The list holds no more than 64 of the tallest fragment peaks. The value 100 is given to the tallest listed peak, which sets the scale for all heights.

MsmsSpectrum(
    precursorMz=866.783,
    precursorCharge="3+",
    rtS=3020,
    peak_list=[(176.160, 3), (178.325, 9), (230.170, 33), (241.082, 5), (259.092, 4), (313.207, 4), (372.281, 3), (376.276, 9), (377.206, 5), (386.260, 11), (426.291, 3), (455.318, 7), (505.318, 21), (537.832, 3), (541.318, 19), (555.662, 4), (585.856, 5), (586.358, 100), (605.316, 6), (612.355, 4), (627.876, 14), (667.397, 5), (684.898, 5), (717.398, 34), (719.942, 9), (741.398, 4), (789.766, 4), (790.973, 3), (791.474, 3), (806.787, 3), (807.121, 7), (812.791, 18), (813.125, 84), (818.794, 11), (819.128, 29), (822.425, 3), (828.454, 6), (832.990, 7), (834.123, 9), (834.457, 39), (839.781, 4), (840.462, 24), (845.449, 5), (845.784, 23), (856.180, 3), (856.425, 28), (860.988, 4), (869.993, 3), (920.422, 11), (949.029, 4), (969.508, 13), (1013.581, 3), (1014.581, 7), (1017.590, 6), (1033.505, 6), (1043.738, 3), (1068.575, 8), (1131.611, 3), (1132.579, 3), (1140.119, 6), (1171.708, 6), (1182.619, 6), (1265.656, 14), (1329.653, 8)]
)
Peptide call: [TMT6plex]-M[Oxidation]LDAEDIVNT[Phospho]PK[TMT6plex]PDEK[TMT6plex]
Est. probability: 99%
Chemical formula: C101[13C]12H188N22[15N]3O39PS
Calculated monoisotopic mass: 2597.3268 Da
Backbone bonds with an ion: 10 of 15
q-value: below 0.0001
Protein match: Alpha-actinin-3 (Actn3, O88990)
Neutral mass: 2597.327 Da
Residues the ladder does not order: L2-D3, A4-D6, N9-T10, P13-D14
Assignments: 230.17 tag ion; 376.28 y1; 377.21 b1; 426.29 b2-CH4SO; 505.32 y2; 537.83 y5++; 541.32 b3-CH4SO; 586.36 y6++; 605.32 b3; 612.36 b4-CH4SO; 627.88 y7-H3PO4++; 667.40 int PK[TMT6plex]PD; 684.90 y8-H3PO4++; 717.40 y4; 741.40 b5-CH4SO; 790.97 y10-H3PO4++; 791.47 y10-H3PO4++ iso1; 834.12 p-H3PO4+++; 845.45 p-CH4SO+++; 856.43 b6-CH4SO; 920.42 b6; 969.51 b7-CH4SO; 1033.51 b7; 1068.58 b8-CH4SO; 1132.58 b8; 1171.71 y6; 1182.62 b9-CH4SO; 1329.65 b10-H3PO4

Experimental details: The material is from Mus musculus. Conditions of this sample: strain: C57BL/6J; material: quadriceps muscle; extract: TiO2 phosphopeptide enrichment (acetyl-lysine flow-through); sex: male; mixed groups: young, aged, aged + Corylin, pooled reference. Cleavage enzyme: trypsin. The instrument in this experiment was Orbitrap Fusion Lumos.